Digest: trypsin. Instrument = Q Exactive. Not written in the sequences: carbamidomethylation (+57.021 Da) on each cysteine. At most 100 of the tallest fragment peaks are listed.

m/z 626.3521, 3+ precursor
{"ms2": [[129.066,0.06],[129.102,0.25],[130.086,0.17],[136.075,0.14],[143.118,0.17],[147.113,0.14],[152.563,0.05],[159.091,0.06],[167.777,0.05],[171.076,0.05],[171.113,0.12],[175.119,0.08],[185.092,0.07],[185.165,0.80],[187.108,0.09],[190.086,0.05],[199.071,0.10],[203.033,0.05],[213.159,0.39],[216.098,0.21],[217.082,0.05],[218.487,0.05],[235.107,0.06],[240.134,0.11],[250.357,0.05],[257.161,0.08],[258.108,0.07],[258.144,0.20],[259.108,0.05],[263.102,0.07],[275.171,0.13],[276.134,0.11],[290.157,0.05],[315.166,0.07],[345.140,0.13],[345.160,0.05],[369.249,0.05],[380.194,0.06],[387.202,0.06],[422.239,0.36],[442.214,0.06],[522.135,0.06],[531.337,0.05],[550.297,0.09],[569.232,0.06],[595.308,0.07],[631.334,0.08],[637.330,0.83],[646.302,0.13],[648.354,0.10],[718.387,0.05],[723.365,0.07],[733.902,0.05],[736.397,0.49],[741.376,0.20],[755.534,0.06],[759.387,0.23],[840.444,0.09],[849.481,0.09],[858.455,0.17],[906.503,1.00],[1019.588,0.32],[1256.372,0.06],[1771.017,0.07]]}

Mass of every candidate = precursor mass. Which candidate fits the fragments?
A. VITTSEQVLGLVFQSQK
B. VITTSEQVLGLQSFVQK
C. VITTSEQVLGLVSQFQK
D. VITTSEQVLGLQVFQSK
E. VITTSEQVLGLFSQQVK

The answer is C, VITTSEQVLGLVSQFQK. Matches (b and y ions) = 11 for A, 10 for B, 13 for C, 9 for D and 9 for E.

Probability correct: 0.99
Peak identities:
  129.102 y1-H2O
  130.086 y1-NH3
  143.118 internal LG-CO
  147.113 y1
  171.113 internal LG
  185.165 a2
  187.108 internal VS
  199.071 internal SE-H2O
  213.159 b2
  216.098 internal SQ
  217.082 internal SE
  257.161 y2-H2O
  258.108 internal EQ
  258.144 y2-NH3
  275.171 y2
  276.134 internal QF
  315.166 internal VSQ
  345.140 internal SEQ
  422.239 y3
  550.297 y4
  631.334 b6
  637.330 y5
  718.387 y6-H2O
  736.397 y6
  741.376 b7-H2O
  759.387 b7
  840.444 b8-H2O
  849.481 y7
  858.455 b8
  906.503 y8
  1019.588 y9